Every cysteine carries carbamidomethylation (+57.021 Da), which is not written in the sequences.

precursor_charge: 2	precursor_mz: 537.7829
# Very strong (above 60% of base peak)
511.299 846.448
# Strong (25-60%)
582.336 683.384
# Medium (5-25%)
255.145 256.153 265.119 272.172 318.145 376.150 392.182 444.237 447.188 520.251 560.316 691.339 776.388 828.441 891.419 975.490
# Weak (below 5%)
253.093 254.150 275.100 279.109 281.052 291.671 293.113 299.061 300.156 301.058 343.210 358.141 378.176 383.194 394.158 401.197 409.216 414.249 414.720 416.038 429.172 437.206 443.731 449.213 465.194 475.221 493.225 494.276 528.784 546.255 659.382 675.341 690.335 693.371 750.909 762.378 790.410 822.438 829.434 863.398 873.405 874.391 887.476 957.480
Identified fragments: 846.45 is y8 | 975.49 is y9 +E | 828.44 is y8-18 | 829.43 is y8-17 | 414.72 is y8-18^2+ | 957.48 is y9-18 | 528.78 is precursor-18^2+
Proposed peptides:
#1 VEGAEPVAFR (60%)
Neutral mass: 1073.551 Da

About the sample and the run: Species: Myxococcus xanthus DK 1622. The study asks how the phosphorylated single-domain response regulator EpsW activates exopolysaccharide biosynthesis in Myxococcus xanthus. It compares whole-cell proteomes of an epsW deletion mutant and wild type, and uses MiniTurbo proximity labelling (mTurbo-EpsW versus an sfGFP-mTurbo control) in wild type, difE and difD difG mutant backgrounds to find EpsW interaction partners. Protein cleavage by trypsin. Instrument used: Orbitrap Exploris 480. Fragmentation used: HCD.